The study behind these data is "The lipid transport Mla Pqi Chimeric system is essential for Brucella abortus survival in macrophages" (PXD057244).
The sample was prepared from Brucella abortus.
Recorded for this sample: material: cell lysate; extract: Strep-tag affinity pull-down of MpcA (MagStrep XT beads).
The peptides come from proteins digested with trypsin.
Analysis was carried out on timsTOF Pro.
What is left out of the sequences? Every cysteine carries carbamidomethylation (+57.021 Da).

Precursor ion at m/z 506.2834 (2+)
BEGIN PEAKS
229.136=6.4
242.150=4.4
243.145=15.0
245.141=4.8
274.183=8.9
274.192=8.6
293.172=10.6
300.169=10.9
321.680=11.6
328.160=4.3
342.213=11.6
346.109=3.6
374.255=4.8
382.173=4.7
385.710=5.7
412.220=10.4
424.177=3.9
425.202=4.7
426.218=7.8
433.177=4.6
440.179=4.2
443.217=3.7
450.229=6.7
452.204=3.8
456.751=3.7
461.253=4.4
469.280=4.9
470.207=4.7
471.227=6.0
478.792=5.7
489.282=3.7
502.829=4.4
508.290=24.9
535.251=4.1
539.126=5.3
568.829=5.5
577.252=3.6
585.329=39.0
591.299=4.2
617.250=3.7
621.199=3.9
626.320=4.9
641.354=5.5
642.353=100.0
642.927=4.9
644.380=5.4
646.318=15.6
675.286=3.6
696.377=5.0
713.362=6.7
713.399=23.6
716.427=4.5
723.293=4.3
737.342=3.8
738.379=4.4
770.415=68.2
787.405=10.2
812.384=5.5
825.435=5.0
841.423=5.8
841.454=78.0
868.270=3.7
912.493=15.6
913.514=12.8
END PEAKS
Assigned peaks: 274.183 y2 +VR; 585.329 y5 +PDV; 293.172 y5(2+); 642.353 y6 +G; 321.680 y6(2+); 713.399 y7 +A; 770.415 y8 +G; 385.710 y8(2+); 841.454 y9 +A; 912.493 y10 +A; 456.751 y10(2+); 242.150 b3 +VAA; 738.379 b9; 696.377 y7-NH3; 412.220 y9-H2O(2+)
ID: VAAGAGPDVVR
Est. probability: 0.99
Not ruled out: -
Mods: none; Formula: C43H74N14O14; Precursor error: +1.3 ppm; Bond coverage: 7 of 10; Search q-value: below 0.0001; Species: Brucella abortus; Order not shown by the fragments: P7-V9, V10-R11